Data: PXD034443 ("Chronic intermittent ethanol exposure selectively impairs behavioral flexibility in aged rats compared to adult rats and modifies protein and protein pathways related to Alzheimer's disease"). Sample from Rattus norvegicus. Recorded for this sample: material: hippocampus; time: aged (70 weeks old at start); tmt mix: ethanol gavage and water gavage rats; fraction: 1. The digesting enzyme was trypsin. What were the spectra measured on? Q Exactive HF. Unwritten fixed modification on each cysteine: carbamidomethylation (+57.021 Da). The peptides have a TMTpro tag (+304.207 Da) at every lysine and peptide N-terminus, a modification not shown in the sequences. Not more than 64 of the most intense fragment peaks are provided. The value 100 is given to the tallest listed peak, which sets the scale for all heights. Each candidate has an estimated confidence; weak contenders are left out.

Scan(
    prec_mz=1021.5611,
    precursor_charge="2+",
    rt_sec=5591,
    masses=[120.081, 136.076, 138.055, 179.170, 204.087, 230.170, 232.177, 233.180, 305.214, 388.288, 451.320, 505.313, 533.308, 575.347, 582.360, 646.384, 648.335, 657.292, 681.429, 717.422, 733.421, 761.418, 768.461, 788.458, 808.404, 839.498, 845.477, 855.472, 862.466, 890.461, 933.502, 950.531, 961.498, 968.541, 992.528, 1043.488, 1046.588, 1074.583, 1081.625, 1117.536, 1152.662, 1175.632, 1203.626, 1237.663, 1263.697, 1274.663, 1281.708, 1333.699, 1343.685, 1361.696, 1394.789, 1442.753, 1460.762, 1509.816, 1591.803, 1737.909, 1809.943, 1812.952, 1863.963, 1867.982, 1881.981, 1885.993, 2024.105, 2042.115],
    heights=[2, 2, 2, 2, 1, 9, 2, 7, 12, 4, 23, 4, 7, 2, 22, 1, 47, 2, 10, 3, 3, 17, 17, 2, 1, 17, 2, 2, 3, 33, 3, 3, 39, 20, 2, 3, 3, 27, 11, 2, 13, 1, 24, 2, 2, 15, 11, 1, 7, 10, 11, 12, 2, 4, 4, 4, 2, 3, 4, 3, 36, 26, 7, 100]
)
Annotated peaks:
y1 +K 451.320
y2 +M 582.360
y3 +V 681.429
y4 +S 768.461
y5 +A 839.498
y6 +E 968.541
y7 +I 1081.625
y8 +A 1152.662
y9 +E 1281.708
y10 +I 1394.789
y11 +D 1509.816
b2 +PM 533.308
b3 +D 648.335
b4 +I 761.418
b5 +E 890.461
b6 +A 961.498
b7 +I 1074.583
b8 +E 1203.626
b9 +A 1274.663
b10 +S 1361.696
b11 +V 1460.762
b12 +M 1591.803
y6-H2O 950.531
y9-H2O 1263.697
b10-H2O 1343.685
b11-H2O 1442.753
a2 505.313
a4 733.421
a5 862.466
a6 933.502
a7 1046.588
a8 1175.632
a10 1333.699
precursor 2042.115
whole tag 305.214
First choice: PMDIEAIEASVMK
Estimated confidence: 0.99
Runners-up: nothing close
Mods: only the fixed ones
Formula: C77[13C]14H154N16[15N]4O27S2
Monoisotopic mass: 2041.1085 Da
Error: -0.4 ppm
Intensity explained: 79%
Backbone bonds with an ion: 11 of 12
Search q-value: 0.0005
Organism: Rattus norvegicus
Precursor neutral mass: 2041.108 Da